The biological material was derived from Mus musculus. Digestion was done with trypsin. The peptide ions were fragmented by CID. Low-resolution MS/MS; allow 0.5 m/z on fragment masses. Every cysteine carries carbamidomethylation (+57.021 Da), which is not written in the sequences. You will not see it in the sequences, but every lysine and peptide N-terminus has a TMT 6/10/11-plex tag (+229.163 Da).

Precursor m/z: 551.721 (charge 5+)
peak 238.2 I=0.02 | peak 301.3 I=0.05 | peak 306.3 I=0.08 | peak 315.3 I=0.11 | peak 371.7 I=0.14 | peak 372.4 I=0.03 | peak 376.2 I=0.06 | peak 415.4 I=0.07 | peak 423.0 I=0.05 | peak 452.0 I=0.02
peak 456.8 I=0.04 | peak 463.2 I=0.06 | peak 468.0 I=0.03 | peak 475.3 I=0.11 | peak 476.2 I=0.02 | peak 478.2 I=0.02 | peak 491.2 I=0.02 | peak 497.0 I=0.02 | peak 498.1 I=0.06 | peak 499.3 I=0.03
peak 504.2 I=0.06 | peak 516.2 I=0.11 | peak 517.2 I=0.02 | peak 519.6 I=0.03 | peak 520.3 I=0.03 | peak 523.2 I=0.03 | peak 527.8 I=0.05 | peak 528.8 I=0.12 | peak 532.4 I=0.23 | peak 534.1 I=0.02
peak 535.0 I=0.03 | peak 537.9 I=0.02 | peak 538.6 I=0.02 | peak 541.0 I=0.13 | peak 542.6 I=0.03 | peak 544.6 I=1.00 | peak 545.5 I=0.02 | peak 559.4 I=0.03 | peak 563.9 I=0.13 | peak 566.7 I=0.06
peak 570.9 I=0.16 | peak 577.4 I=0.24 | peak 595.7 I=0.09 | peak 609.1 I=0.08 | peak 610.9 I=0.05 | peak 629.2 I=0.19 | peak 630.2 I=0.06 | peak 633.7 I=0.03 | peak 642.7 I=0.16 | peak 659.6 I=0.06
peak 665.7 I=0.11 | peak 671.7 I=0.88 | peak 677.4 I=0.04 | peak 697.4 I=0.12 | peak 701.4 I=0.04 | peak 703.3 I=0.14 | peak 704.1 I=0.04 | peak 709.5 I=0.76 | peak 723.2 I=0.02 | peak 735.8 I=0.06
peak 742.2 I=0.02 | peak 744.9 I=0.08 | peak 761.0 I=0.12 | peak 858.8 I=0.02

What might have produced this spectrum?
#1 AQSLLSTDREASIDILHSIVK, near certain

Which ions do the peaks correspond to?
y1	376.2
y2	475.3
y8++	577.4
y10++	677.4
y13+++	570.9
y14+++	609.1
y15+++	642.7
y16+++	671.7
y17+++	709.5
b1	301.3
b3	516.2
b4	629.2
b4++	315.3
b11++	701.4
b12++	744.9
b19+++	761.0
b10++ or y16-H2O+++	665.7
y2 iso1	476.2
b3 iso1	517.2
b4 iso1	630.2

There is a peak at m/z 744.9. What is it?
You are looking at b12++ at m/z 744.9, which corresponds to the first 12 residues (AQSLLSTDREAS), charge 2+.